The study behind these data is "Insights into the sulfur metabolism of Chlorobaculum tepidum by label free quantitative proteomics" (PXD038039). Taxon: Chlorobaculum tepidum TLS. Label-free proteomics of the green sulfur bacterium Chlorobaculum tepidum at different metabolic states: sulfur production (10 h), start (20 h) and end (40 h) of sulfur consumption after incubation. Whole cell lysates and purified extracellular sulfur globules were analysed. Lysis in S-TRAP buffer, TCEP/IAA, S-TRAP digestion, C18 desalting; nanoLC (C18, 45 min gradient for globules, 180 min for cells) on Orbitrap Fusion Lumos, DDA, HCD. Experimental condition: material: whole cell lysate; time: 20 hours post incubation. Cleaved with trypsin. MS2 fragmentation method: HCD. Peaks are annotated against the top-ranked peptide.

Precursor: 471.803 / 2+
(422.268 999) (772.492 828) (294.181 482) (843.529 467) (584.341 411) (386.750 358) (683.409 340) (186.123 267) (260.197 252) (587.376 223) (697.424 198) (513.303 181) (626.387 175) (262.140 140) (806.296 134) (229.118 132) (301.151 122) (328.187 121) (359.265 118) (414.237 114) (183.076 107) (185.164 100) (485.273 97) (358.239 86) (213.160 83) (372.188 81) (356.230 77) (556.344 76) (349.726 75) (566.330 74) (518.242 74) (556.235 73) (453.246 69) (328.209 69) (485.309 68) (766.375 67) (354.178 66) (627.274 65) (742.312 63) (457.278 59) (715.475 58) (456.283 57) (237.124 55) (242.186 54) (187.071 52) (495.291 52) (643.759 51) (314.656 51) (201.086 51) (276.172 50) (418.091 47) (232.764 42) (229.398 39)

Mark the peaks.
260.197 [y2 +IK], 359.265 [y3 +V], 587.376 [y5 +DI], 715.475 [y6 +K], 358.239 [y6^2], 772.492 [y7 +G], 386.750 [y7^2], 843.529 [y8 +A], 422.268 [y8^2], 356.230 [b4], 584.341 [b6 +DI], 683.409 [b7 +V], 242.186 [y2-18], 349.726 [y6-17^2], 453.246 [b5-18], 566.330 [b6-18], 556.344 [a6], 185.164 [internal IV-28], 186.123 [internal GK], 213.160 [internal IV], 229.118 [internal DI], 301.151 [internal GKD], 328.187 [internal DIV], 372.188 [internal AGKD], 414.237 [internal GKDI], 456.283 [internal KDIV]

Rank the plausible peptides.
* VAGKDIVIK (prob. 99%)

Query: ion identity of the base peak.
Ion: y8^2. m/z: 422.268. Corresponds to the last 8 residues (AGKDIVIK), charge 2+.

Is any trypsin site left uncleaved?
1 found, after K4.

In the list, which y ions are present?
y2, y3, y5, y6, y7 and y8.

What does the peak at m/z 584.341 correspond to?
The ion at m/z 584.341 is b6, corresponding to the first 6 residues (VAGKDI), charge 1+.